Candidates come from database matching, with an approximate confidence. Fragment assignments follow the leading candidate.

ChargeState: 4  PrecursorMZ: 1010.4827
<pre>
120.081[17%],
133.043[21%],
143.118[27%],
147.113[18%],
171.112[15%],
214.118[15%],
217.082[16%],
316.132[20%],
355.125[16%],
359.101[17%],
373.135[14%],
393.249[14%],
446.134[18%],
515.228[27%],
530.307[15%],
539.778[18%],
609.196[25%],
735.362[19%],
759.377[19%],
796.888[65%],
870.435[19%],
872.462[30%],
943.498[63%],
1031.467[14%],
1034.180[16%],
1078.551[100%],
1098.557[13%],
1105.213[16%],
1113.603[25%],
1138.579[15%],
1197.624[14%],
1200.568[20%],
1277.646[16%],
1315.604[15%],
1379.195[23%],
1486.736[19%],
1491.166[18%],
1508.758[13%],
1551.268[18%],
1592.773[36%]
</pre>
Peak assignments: {"y1 +K": 147.113, "y6": 735.362, "y9 +PFV": 1078.551, "y9 2+": 539.778, "y11 +AQ": 1277.646, "y14 +PAM(ox)": 1592.773, "y14 2+": 796.888, "y26 2+": 1379.195, "y29 3+ +EDV": 1034.180, "y31 3+ +NV": 1105.213, "b2 +DT": 217.082, "b3-H2O": 359.101, "b4-H2O": 446.134, "b5-H2O": 609.196, "LG-CO internal": 143.118, "LG internal": 171.112, "VN internal": 214.118, "PAM(ox) internal": 316.132, "PAM(ox)AQ internal": 515.228, "imm(F)": 120.081, "imm(C(cam))": 133.043}
Match: DTC(cam)SYVNVEDVSGAISHLSLGEIPAM(ox)AQPFVSSEERK (high)
Modifications: carbamidomethylation on C3 and oxidation on M26
Formula: C172H272N46O62S2
Explained intensity: 59%
Backbone bonds with an ion: 9 of 36
Measured neutral mass: 4037.902 Da
Order taken from the database: D1-T2, C3-V6, N7-V8, E9-V11, S12-I23, P24-M26, A27-Q28, P29-V31, S32-R36

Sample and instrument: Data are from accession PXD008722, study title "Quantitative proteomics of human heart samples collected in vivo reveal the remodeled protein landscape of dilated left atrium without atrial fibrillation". Derived from Homo sapiens. Experimental condition: material: right atrium biopsy; clinical group: mitral valve regurgitation; fraction: 3. The protease here was trypsin. Peptides were fragmented with HCD and the spectra were recorded on Q Exactive.